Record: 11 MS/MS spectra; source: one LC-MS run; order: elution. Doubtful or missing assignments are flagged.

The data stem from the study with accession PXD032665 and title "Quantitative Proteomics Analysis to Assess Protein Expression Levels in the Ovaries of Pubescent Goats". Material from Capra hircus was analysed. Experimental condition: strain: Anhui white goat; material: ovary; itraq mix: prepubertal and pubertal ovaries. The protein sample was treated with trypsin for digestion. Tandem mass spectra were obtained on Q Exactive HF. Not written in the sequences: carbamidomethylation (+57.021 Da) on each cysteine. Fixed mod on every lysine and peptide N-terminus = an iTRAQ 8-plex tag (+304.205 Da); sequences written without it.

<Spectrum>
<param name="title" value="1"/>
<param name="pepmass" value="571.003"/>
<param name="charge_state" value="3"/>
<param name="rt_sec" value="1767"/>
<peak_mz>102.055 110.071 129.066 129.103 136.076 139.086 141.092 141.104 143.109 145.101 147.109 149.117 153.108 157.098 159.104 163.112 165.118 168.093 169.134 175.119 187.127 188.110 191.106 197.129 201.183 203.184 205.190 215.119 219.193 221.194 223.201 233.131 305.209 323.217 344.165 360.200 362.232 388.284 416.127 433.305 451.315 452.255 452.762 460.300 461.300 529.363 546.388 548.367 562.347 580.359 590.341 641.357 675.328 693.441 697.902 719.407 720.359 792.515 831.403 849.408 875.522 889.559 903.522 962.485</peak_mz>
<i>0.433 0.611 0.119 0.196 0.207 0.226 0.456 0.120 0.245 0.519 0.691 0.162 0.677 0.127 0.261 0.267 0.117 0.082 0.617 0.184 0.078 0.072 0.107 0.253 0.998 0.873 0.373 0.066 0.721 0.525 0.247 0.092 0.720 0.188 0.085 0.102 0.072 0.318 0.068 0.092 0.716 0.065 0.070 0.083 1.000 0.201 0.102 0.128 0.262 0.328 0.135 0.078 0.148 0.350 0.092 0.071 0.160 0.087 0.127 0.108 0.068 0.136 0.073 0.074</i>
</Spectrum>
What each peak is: imm E = 102.055; imm Y = 136.076; tag ion = 305.209; b3++ = 360.200; y1-H2O = 433.305; y1 = 451.315; b5++ = 452.255; y2 = 548.367; a2 = 562.347; b2 = 590.341; b3 = 719.407; a5 = 875.522; b5 = 903.522
Peptide: REELAPYPK
Assignment confidence: probable

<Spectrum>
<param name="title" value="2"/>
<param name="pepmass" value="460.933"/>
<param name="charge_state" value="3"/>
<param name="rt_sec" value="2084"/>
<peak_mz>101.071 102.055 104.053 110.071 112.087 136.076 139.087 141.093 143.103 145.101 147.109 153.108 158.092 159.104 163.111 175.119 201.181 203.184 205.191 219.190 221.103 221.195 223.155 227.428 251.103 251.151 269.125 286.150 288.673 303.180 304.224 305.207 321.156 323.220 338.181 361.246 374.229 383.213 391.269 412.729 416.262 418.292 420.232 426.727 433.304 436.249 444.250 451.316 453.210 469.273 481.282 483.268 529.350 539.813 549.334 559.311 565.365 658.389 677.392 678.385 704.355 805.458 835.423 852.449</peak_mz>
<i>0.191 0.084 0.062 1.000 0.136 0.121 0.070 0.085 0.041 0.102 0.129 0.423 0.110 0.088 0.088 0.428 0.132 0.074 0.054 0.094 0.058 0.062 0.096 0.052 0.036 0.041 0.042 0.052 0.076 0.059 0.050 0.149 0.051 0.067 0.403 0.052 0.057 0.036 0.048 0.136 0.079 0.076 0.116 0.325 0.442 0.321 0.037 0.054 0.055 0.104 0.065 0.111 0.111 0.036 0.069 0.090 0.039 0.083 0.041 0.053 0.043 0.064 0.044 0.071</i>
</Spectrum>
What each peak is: imm Q = 101.071; imm E = 102.055; imm R-NH3 = 112.087; y1-NH3 = 158.092; y1 = 175.119; y2-NH3 = 286.150; b2++ = 288.673; y2 = 303.180; y3 = 416.262; b1 = 420.232; b4++ = 426.727; y7++ = 481.282; b5++ = 483.268; y4 = 529.350; b6++ = 539.813; b2-NH3 = 559.311; y5 = 658.389; y6 = 805.458; b4-NH3 = 835.423; b4 = 852.449
Peptide: DRFELLQR
Assignment confidence: confident

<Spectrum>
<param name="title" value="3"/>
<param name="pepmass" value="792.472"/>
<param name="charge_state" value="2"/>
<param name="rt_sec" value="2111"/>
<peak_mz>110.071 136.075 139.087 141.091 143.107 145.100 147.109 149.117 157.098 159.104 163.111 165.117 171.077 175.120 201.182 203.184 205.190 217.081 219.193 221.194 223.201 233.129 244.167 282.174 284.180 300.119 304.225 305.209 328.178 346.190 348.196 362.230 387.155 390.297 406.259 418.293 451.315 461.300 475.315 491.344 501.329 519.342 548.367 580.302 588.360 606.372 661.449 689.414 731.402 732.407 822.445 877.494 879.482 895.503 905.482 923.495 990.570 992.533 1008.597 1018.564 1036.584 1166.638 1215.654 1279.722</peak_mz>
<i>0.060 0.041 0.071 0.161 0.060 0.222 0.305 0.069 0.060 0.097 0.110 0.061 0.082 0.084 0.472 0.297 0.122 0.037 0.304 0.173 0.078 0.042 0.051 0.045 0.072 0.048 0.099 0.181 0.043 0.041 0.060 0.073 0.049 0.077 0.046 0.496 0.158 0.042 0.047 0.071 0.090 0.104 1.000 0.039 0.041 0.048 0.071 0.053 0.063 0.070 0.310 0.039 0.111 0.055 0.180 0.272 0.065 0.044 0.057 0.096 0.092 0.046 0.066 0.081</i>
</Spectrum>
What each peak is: internal-TD = 217.081; tag ion = 305.209; a1 = 390.297; b1 = 418.293; y1 = 451.315; a2 = 491.344; b2-H2O = 501.329; b2 = 519.342; y2 = 548.367; b3-H2O = 588.360; b3 = 606.372; y3 = 661.449; b4-H2O = 689.414; b5 = 822.445; a6 = 895.503; b6-H2O = 905.482; b6 = 923.495; b7-H2O = 1018.564; b7 = 1036.584; y8 = 1166.638
Peptide: LTSTDTIPK
Assignment confidence: confident

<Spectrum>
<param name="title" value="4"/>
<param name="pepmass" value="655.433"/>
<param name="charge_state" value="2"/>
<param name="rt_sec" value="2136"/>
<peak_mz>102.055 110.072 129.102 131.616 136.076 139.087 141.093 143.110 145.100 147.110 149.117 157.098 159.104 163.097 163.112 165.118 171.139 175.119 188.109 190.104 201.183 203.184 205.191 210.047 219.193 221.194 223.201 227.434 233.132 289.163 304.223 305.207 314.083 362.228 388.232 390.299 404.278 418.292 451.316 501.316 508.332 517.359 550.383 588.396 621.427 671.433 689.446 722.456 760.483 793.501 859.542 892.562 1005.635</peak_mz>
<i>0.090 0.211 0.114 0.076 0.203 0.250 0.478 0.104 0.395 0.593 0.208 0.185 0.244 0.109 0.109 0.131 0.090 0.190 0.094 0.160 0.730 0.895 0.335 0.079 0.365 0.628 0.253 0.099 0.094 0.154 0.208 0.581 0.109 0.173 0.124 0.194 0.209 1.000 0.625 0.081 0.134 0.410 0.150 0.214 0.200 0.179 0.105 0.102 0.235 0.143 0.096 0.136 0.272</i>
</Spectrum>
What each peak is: tag ion = 305.207; a1 = 390.299; b1 = 418.292; y1 = 451.316; b2 = 517.359; y2 = 550.383; b3 = 588.396; y3 = 621.427; b4-H2O = 671.433; b4 = 689.446; y4 = 722.456; b5 = 760.483; y5 = 793.501; b6 = 859.542; y6 = 892.562
Peptide: LVATAVK
Assignment confidence: confident

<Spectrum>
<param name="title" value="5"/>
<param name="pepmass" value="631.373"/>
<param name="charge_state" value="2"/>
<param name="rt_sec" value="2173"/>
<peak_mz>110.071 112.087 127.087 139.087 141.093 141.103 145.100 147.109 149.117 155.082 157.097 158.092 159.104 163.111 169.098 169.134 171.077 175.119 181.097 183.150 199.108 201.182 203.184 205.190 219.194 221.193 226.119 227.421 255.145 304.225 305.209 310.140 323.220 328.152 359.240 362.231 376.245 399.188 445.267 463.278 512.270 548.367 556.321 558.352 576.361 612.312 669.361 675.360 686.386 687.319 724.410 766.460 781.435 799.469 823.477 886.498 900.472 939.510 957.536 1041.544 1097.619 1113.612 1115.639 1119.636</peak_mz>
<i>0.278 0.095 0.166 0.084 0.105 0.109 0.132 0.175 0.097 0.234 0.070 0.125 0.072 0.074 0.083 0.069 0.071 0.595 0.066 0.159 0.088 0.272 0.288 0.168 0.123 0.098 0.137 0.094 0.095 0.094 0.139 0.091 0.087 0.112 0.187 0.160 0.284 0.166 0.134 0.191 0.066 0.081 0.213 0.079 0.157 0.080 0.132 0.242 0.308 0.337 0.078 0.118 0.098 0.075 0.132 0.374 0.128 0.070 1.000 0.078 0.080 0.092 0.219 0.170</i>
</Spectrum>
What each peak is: imm R-NH3 = 112.087; y1-NH3 = 158.092; y1 = 175.119; internal-PTE-H2O = 310.140; internal-PTE = 328.152; y3 = 359.240; b1 = 376.245; internal-PTEA = 399.188; b2-H2O = 445.267; b2 = 463.278; internal-PTEAL = 512.270; a3 = 548.367; b3-H2O = 558.352; b3 = 576.361; y6-NH3 = 669.361; y6 = 686.386; y7 = 799.469; y8 = 886.498
Peptide: ASLPTEALR
Assignment confidence: confident

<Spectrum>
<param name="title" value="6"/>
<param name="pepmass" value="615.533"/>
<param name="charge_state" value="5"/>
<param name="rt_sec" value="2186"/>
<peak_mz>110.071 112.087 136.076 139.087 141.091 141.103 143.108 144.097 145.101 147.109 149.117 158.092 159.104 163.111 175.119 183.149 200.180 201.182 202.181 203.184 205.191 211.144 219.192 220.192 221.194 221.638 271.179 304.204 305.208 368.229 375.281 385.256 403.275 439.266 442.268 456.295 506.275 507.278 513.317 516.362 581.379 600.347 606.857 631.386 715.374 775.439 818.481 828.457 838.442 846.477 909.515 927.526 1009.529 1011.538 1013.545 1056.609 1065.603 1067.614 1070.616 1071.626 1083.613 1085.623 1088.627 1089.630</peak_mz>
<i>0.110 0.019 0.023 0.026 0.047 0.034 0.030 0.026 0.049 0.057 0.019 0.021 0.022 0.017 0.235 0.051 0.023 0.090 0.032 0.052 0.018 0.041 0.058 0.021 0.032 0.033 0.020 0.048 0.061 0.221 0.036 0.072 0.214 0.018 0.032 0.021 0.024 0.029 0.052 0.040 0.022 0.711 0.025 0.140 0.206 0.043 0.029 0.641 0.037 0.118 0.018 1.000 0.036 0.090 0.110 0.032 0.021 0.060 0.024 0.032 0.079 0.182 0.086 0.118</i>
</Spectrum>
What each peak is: imm H = 110.071; imm R-NH3 = 112.087; imm Y = 136.076; y1-NH3 = 158.092; y1 = 175.119; b1++ = 221.638; tag ion = 305.208; b1 = 442.268; y5 = 581.379; y16++ = 1009.529
Peptide: HFPEAGIHYADSTTGDGKPLPVR
Assignment confidence: possible
Further peaks fit a co-eluting peptide: VLDSGAPIR/2 at m/z 616.37, with y3 = 385.256; y6 = 600.347; y7 = 715.374; y8 = 828.457

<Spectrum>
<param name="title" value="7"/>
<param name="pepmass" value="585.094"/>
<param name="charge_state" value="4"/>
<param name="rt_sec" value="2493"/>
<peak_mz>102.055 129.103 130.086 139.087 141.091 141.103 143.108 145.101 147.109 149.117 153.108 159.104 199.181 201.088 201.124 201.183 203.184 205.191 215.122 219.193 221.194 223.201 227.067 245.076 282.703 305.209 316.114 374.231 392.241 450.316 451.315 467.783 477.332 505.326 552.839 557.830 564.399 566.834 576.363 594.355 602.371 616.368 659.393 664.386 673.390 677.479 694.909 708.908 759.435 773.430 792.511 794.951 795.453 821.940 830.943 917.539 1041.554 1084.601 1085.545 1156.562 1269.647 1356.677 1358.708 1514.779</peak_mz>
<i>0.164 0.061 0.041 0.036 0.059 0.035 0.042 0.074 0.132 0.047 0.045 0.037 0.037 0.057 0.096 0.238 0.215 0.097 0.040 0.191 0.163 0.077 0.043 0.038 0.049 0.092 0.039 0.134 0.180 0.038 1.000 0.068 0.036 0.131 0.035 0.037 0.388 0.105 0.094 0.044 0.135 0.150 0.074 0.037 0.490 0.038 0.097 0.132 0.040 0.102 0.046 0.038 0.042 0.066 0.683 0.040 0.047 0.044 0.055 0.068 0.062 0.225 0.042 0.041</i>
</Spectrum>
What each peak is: imm E = 102.055; internal-AE = 201.088; internal-TV = 201.124; internal-ED-H2O = 227.067; internal-ED = 245.076; y2++ = 282.703; tag ion = 305.209; internal-AED = 316.114; b1 = 392.241; y1 = 451.315; b6++ = 467.783; a2 = 477.332; b2 = 505.326; b8-H2O++ = 557.830; y2 = 564.399; b8++ = 566.834; b3 = 576.363; y8-H2O++ = 594.355; b9++ = 616.368; b4-H2O = 659.393; b10-H2O++ = 664.386; b10++ = 673.390; y3 = 677.479; b11++ = 708.908; b12++ = 773.430; y4 = 792.511; b13-H2O++ = 821.940; b13++ = 830.943; b6-NH3 = 917.539
Peptide: SLATTRPTVNAEDLLK
Assignment confidence: confident

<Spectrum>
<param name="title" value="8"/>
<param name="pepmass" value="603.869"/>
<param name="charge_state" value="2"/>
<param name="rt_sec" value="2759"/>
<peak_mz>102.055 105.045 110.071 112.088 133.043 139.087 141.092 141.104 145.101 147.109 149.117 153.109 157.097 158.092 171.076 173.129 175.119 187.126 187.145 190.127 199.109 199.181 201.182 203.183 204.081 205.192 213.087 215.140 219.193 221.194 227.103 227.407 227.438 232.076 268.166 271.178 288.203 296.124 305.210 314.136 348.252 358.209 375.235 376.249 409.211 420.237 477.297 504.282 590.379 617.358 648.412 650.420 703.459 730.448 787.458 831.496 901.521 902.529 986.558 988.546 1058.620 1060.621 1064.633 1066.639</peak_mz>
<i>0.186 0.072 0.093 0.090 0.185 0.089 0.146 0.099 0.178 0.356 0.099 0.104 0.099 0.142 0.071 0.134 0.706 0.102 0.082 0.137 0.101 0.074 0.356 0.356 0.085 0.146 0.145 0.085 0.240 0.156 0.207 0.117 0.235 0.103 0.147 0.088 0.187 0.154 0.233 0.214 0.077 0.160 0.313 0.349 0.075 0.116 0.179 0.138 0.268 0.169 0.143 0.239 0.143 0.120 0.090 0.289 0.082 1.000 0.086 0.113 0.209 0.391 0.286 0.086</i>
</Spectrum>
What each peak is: imm E = 102.055; imm R-NH3 = 112.088; y1-NH3 = 158.092; y1 = 175.119; y2-NH3 = 271.178; y2 = 288.203; a1 = 348.252; y3-NH3 = 358.209; y3 = 375.235; b1 = 376.249; b2 = 477.297; y4 = 504.282; b3 = 590.379; y5 = 617.358; b4 = 703.459; y6 = 730.448; y7 = 831.496; b6-H2O = 901.521
Peptide: ATLLESIR
Assignment confidence: confident

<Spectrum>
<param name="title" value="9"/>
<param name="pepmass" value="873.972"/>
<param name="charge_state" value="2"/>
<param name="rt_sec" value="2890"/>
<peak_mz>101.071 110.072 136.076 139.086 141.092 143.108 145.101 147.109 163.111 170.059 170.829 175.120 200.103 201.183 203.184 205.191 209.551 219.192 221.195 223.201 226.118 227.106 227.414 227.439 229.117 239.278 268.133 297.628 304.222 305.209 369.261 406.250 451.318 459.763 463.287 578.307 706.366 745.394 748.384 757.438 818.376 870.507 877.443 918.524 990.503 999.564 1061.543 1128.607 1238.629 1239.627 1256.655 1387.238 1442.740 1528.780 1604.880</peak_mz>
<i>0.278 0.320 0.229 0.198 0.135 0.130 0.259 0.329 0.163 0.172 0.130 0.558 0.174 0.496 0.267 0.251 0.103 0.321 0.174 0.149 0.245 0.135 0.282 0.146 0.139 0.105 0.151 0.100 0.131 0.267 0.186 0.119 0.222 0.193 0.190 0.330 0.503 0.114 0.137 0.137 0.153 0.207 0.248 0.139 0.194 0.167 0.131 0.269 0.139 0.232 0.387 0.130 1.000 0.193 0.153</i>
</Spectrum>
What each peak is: imm Q = 101.071; y1 = 175.120; b3 = 748.384; y7 = 757.438; y8 = 870.507; b4 = 877.443; b5 = 990.503; y9 = 999.564; b6 = 1061.543; y10 = 1128.607; y11-H2O = 1238.629; y11-NH3 = 1239.627; y11 = 1256.655; b10-NH3 = 1442.740
Peptide: WQEELAQAQALR
Assignment confidence: confident

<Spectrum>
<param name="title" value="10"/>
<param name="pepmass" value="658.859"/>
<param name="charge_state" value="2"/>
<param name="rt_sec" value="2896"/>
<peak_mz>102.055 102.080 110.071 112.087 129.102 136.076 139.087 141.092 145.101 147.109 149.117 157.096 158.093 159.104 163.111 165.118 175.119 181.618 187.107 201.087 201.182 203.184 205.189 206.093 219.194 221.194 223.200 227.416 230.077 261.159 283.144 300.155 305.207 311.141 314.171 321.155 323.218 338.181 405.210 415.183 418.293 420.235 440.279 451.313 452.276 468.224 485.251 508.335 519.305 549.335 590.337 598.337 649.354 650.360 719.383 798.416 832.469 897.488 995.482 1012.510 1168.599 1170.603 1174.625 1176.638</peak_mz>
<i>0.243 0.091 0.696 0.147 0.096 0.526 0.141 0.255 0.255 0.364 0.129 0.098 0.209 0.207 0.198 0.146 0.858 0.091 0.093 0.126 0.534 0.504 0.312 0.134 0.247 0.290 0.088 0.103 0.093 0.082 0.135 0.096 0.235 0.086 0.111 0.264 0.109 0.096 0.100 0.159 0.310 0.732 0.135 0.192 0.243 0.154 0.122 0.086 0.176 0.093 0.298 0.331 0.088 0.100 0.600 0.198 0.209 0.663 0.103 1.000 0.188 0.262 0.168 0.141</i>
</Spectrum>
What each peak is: imm E = 102.055; imm R-NH3 = 112.087; imm Y = 136.076; y1-NH3 = 158.093; y1 = 175.119; internal-VAE = 300.155; internal-AEL = 314.171; y2-NH3 = 321.155; y2 = 338.181; b1 = 420.235; y3-NH3 = 468.224; y3 = 485.251; b2 = 519.305; b3 = 590.337; y4 = 598.337; precursor-NH3++ = 650.360; b4 = 719.383; y6 = 798.416; b5 = 832.469; y7 = 897.488
Peptide: DVAELFYR
Assignment confidence: confident

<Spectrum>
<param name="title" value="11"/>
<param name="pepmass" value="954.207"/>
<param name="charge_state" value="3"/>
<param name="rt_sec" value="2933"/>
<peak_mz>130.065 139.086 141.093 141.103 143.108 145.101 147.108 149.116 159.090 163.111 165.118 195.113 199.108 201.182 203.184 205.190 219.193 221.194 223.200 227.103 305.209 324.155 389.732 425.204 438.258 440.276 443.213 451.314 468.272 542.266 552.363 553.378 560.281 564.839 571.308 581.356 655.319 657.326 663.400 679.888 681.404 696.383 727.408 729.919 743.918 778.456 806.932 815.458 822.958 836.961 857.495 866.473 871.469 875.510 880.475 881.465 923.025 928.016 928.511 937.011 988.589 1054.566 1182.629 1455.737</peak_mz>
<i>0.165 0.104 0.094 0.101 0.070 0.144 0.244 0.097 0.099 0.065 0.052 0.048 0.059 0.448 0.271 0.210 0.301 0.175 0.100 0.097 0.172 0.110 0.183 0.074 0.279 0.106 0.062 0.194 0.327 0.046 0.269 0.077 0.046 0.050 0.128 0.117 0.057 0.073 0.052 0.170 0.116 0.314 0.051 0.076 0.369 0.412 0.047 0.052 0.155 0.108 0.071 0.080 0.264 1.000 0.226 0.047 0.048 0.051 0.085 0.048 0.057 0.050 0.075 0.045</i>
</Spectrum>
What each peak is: imm W = 159.090; internal-PP = 195.113; internal-PE-CO = 199.108; internal-PE = 227.103; tag ion = 305.209; internal-PPE = 324.155; y4++ = 389.732; internal-PPET = 425.204; y5++ = 438.258; a1 = 440.276; y1 = 451.314; b1 = 468.272; y2 = 552.363; b4++ = 564.839; b2 = 581.356; y3-H2O = 663.400; b6++ = 679.888; y3 = 681.404; b3 = 696.383; b7++ = 743.918; y4 = 778.456; b8++ = 836.961; y5-H2O = 857.495; b9-H2O++ = 871.469; y5 = 875.510; b9++ = 880.475; b10-H2O++ = 928.016; b10-H2O++ M+1 = 928.511; b10++ = 937.011; y6 = 988.589
Peptide: YLDKTEQWSLLPPETK
Assignment confidence: confident